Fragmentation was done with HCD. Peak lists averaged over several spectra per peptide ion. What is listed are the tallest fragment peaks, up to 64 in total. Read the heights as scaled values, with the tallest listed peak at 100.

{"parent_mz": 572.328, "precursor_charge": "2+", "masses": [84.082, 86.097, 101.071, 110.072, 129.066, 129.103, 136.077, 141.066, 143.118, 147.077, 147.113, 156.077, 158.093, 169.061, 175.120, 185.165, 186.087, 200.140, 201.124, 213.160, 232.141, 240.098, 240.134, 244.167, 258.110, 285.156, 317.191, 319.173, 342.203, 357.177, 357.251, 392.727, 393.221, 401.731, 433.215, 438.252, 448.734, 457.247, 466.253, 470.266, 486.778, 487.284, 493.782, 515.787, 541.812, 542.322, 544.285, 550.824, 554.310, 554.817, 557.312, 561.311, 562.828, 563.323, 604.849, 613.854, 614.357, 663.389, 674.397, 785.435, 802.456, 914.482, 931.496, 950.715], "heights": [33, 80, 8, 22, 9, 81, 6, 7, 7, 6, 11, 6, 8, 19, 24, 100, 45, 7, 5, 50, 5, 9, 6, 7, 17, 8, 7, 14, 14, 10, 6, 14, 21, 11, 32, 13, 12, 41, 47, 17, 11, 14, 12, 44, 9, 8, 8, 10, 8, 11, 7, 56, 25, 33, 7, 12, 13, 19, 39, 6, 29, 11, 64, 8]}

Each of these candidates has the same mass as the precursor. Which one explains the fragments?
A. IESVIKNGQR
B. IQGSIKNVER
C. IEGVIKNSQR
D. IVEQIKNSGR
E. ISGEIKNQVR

D.

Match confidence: 0.99
Marked peaks: 175.120: y1, 232.141: y2, 319.173: y3, 433.215: y4, 561.311: y5, 674.397: y6, 802.456: y7, 401.731: y7 2+, 931.496: y8, 466.253: y8 2+, 515.787: y9 2+, 213.160: b2, 342.203: b3, 470.266: b4, 158.093: y1-NH3, 544.285: y5-NH3, 785.435: y7-NH3, 392.727: y7-H2O 2+, 393.221: y7-NH3 2+, 457.247: y8-H2O 2+, 185.165: a2, 563.323: p-H2O 2+, 240.098: int EQ-H2O, 258.110: int EQ, 357.177: int VEQ, 84.082: imm. K-NH3, 86.097: imm. L/I, 101.071: imm. Q